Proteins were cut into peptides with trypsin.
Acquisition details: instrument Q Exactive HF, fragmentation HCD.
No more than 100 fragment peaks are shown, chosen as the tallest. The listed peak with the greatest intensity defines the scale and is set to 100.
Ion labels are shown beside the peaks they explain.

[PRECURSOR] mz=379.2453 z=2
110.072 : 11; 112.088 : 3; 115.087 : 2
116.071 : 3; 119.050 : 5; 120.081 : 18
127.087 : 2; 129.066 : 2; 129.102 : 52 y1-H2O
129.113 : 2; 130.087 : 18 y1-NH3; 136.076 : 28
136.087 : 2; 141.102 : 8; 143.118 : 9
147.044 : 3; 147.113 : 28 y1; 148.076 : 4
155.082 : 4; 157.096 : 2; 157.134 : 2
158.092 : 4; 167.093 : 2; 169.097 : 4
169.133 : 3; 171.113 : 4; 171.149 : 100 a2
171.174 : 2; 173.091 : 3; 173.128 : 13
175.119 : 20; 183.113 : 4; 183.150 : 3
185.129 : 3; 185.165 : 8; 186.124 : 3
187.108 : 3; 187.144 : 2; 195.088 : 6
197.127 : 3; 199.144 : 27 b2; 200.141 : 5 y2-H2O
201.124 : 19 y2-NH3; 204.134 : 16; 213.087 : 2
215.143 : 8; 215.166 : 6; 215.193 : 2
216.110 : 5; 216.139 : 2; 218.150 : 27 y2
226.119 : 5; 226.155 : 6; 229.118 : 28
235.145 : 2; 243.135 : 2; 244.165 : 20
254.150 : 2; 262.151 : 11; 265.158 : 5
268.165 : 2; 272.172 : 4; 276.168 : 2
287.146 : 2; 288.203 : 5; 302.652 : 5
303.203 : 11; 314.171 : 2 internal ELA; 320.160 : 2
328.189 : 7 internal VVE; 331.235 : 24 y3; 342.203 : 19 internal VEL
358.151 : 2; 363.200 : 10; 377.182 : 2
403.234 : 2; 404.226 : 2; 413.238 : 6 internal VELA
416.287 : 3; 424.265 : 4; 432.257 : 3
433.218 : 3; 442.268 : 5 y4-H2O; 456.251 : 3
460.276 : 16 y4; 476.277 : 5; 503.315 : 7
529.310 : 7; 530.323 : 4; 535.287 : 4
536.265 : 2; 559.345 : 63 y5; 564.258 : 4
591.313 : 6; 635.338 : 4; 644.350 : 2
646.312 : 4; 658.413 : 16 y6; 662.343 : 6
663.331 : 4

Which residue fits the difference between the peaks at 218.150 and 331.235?
A residue mass of 113.084, that of leucine or isoleucine (L/I), matches the observed gap of 113.085.

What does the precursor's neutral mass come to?
Computed: 756.476 Da. Method: (m/z − 1.00728) × 2.

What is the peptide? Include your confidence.
  VVVELAK - very strong, 99%

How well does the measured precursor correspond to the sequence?
The calculated m/z equals 379.2445; accordingly, the error equals +2.0 ppm.